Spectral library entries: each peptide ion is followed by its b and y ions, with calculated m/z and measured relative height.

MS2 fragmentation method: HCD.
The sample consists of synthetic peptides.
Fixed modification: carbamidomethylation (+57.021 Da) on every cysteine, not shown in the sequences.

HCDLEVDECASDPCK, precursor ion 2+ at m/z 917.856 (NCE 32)
    [404.196,100] y3+
    [298.097,31] b2+
    [1431.515,27] b12+
    [655.250,20] b5+
    [307.143,18] y2+
    [413.124,17] b3+
    [754.319,15] b6+
    [869.346,15] b7+
    [1081.392,15] y9+
    [1180.461,13] y10+
    [526.208,12] b4+
    [1537.615,12] y13+
    [966.366,9] y8+
    [606.255,8] y5+
    [998.388,8] b8+
    [1309.504,8] y11+
    [1697.645,8] y14+
    [837.323,7] y7+
    [1422.588,7] y12+
    [519.223,6] y4+
    [677.292,5] y6+
    [1158.419,5] b9+
    [1229.456,5] b10+
    [147.113,4] y1+
    [1316.488,2] b11+

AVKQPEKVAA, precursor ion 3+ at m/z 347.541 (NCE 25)
    [435.756,100] y8++
    [614.351,68] y6+
    [485.290,29] y9++
    [307.679,24] y6++
    [171.113,19] b2+
    [427.266,16] b4+
    [161.092,13] y2+
    [388.255,11] y4+
    [391.232,10] b7++
    [742.409,9] y7+
    [440.766,8] b8++
    [299.208,5] b3+
    [476.285,5] b9++
    [517.298,5] y5+
    [653.362,4] b6+
    [781.457,4] b7+
    [214.137,2] b4++
    [260.160,2] y3+
    [371.708,1] y7++

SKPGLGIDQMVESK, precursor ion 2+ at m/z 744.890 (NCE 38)
    [234.145,100] y2+
    [216.134,69] b2+
    [1006.487,66] y9+
    [1273.646,54] y12+
    [836.382,52] y7+
    [1176.593,49] y11+
    [147.113,44] y1+
    [363.187,40] y3+
    [462.256,39] y4+
    [721.355,39] y6+
    [637.326,26] y12++
    [593.296,25] y5+
    [1119.571,18] y10+
    [949.466,15] y8+
    [896.484,9] b9+
    [1255.635,9] b12+
    [327.203,7] b7++
    [1027.524,7] b10+

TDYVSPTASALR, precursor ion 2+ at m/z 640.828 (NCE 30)
    [802.442,100] y8+
    [715.410,70] y7+
    [380.145,45] b3+
    [901.510,29] y9+
    [217.082,25] b2+
    [1064.573,10] y10+
    [358.208,6] y7++
    [479.214,5] b4+
    [401.725,4] y8++
    [446.272,4] y4+
    [618.357,4] y6+
    [175.119,3] y1+
    [517.309,3] y5+
    [566.246,3] b5+
    [359.240,1] y3+

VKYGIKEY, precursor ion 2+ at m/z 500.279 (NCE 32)
    [772.388,100] y6+
    [439.219,67] y3+
    [450.745,59] y7++
    [228.171,37] b2+
    [609.324,37] y5+
    [182.081,32] y1+
    [391.234,18] b3+
    [900.483,15] y7+
    [552.303,9] y4+
    [311.124,5] y2+
    [409.742,5] b7++
    [561.340,4] b5+
    [689.434,4] b6+
    [818.477,3] b7+
    [448.255,2] b4+

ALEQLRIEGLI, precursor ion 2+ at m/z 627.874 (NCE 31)
    [1010.563,100] b9+
    [1070.620,62] y9+
    [132.102,60] y1+
    [185.128,60] b2+
    [1123.647,57] b10+
    [941.578,37] y8+
    [953.541,37] b8+
    [813.519,25] y7+
    [700.435,24] y6+
    [711.415,20] b6+
    [245.186,19] y2+
    [505.785,17] b9++
    [824.499,14] b7+
    [314.171,9] b3+
    [302.207,6] y3+
    [442.230,5] b4+
    [477.274,5] b8++

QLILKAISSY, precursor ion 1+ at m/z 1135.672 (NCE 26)
    [780.534,100] b7+
    [667.450,74] b6+
    [355.234,32] b3+
    [867.566,32] b8+
    [668.361,30] y6+
    [468.318,27] b4+
    [954.598,27] b9+
    [781.445,23] y7+
    [596.413,20] b5+
    [242.150,11] b2+
    [894.529,7] y8+
    [540.266,1] y5+

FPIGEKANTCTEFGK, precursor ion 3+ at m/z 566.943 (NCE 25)
    [727.851,100] y13++
    [671.309,89] y12++
    [776.377,40] y14++
    [245.128,27] b2+
    [351.203,9] y3+
    [147.113,7] y1+
    [358.213,7] b3+
    [578.277,7] y10++
    [581.293,7] y5+
    [741.324,7] y6+
    [204.134,4] y2+
    [642.798,4] y11++
    [674.814,4] b12++
    [544.277,2] b5+
    [842.371,2] y7+
    [956.414,2] y8+
    [1027.451,2] y9+

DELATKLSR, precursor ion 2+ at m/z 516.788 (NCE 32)
    [675.415,100] y6+
    [175.119,90] y1+
    [245.077,79] b2+
    [604.378,76] y5+
    [788.499,41] y7+
    [394.753,38] y7++
    [503.330,31] y4+
    [358.161,24] b3+
    [375.235,21] y3+
    [338.211,17] y6++
    [262.151,14] y2+
    [459.274,10] y8++
    [302.692,7] y5++
    [429.198,7] b4+